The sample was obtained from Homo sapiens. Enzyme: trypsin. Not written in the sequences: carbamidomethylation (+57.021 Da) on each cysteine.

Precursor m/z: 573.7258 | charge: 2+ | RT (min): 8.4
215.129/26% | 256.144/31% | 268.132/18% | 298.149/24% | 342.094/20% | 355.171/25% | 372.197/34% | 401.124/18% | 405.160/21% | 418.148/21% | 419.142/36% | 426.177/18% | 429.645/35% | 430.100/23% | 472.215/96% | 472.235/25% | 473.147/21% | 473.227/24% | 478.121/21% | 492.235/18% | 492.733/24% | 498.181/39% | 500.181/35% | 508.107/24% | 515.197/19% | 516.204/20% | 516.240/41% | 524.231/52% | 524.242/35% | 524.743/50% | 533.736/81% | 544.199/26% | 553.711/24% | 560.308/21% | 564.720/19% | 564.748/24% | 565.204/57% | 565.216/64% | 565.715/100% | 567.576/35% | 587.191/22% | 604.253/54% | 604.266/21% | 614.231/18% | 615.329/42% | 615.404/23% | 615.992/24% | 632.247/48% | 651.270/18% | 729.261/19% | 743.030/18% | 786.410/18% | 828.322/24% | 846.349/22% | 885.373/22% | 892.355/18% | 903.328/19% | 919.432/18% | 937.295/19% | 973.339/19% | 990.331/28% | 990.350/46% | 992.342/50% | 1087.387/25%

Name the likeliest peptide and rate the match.
RGEECPY[Phospho]R
Match confidence: high, 99%

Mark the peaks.
- 401.124: y2-NH3
- 418.148: y2
- 472.215: b4
- 498.181: y3-NH3
- 515.197: y3
- 524.743: precursor-H3PO4++
- 564.720: precursor-H2O++
- 565.216: precursor-NH3++
- 604.253: a5
- 614.231: b5-H2O
- 632.247: b5
- 990.331: y7